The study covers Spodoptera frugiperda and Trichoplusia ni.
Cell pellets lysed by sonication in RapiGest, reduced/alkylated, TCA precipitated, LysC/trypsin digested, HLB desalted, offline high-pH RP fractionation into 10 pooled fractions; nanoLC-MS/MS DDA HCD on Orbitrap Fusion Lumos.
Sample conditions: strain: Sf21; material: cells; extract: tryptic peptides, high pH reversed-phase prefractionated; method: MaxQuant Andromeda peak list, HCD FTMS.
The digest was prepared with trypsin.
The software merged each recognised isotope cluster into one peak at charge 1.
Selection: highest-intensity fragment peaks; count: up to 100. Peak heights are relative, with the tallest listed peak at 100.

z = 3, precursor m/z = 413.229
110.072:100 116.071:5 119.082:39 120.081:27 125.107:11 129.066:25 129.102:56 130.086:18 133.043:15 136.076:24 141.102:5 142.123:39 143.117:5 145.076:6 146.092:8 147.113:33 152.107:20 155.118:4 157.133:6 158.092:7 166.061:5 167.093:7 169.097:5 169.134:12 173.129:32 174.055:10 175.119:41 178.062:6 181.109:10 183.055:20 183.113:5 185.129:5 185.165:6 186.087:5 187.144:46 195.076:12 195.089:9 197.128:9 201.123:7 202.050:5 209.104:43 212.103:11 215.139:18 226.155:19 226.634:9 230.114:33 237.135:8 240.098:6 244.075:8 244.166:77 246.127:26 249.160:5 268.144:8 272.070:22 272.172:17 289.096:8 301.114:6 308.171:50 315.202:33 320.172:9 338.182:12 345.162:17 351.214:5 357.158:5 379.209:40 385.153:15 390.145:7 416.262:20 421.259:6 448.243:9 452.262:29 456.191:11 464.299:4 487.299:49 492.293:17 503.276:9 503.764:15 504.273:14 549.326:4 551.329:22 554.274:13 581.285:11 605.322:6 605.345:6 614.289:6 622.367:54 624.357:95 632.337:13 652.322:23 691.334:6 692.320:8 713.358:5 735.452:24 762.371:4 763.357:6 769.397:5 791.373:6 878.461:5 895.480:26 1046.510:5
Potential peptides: {"LTQC[+57.0215]IAVHAPK": "confident"}
Modified residues: carbamidomethylation on C4; Elemental formula: C54H92N16O15S; Monoisotopic mass: 1236.6649 Da; Matched intensity: 41%; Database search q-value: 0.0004; Observed mass: 1236.665 Da; Cleavage: one end was not made by the enzyme
Assigned peaks: 110.07 = immonium H | 244.17 = y2 | 129.10 = y1-H2O | 622.37 = y6 | 308.17 = int(AVH) | 187.14 = a2 | 379.21 = int(AVHA) | 147.11 = y1 | 315.20 = y3 | 452.26 = y4 | 895.48 = y8 | 735.45 = y7 | 551.33 = y5 | 226.16 = y2-H2O | 130.09 = y1-NH3 | 215.14 = b2 | 503.76 = y9-NH3++ | 133.04 = immonium C(cam) | 197.13 = b2-H2O | 448.24 = y8++ | 226.63 = y4++ | 390.15 = int(TQC[+57.0215]) | 421.26 = int(IAVH) | 605.35 = y6-NH3 | 769.40 = b7-NH3 | 878.46 = y8-NH3